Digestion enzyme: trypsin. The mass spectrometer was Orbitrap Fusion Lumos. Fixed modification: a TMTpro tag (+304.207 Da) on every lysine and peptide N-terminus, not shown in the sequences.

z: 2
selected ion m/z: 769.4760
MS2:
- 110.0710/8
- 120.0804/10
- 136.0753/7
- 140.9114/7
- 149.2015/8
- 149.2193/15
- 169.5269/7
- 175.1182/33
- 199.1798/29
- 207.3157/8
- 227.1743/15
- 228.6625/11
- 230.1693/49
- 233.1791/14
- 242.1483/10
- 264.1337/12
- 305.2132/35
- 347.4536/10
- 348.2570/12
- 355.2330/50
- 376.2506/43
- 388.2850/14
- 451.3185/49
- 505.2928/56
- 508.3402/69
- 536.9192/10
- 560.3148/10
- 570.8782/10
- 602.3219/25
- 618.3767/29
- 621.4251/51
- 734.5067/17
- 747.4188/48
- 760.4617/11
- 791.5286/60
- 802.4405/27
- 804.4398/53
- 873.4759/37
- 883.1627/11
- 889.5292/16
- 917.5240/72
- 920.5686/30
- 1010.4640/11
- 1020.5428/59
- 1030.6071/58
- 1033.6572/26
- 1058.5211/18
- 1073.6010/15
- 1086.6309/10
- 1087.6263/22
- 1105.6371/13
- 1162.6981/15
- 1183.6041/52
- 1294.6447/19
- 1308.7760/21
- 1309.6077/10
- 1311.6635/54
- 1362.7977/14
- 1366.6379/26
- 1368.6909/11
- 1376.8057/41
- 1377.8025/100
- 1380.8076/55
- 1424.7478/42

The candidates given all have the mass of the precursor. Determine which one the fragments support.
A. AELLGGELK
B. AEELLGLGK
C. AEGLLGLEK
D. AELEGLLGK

Choose D, AELEGLLGK. Series b and y, matched ions: 8 for A, 12 for B, 6 for C and 16 for D.

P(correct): 99%
Peak assignments:
199.1798  int. LL-CO
227.1743  int. LL
305.2132  tag ion
348.2570  a1
376.2506  b1
451.3185  y1
505.2928  b2
508.3402  y2
618.3767  b3
621.4251  y3
734.5067  y4
747.4188  b4
760.4617  precursor-H2O^2+
791.5286  y5
804.4398  b5
889.5292  a6
917.5240  b6
920.5686  y6
1030.6071  b7
1033.6572  y7
1087.6263  b8
1162.6981  y8